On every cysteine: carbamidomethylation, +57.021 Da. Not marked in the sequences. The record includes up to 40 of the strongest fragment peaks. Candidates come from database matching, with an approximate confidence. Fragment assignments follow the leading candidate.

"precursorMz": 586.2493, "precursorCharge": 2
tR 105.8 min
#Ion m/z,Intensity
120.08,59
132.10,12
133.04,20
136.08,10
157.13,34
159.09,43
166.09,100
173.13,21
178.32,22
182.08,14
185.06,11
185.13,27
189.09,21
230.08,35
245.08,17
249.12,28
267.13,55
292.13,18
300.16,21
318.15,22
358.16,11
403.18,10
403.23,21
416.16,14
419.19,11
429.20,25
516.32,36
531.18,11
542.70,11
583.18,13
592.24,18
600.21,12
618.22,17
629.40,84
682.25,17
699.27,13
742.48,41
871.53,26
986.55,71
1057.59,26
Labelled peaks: y1 = 166.09, y2 = 267.13, b2 = 230.08, b3 = 416.16, b4 = 531.18, b5 = 618.22, y2-H2O = 249.12, b5-H2O = 600.21, b6-H2O = 699.27, internal DSVT = 403.18, immonium F = 120.08, immonium W = 159.09
Candidate peptides:
1. DNWDSVTSTF (prob. 0.99)
Monoisotopic mass: 1170.4829 Da
Error: +1.0 ppm
Explained intensity: 37%
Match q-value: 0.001
Precursor neutral mass: 1170.484 Da
Order not fixed by the main ion series: D1-N2, V6-S8

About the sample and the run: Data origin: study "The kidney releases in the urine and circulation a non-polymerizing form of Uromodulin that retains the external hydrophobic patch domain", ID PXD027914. Sample organism: Homo sapiens. Experimental condition: method: Orbitrap Fusion Lumos, chymotrypsin digest, EThcD. Peptides were generated by digestion with chymotrypsin. For these spectra the fragmentation method was HCD.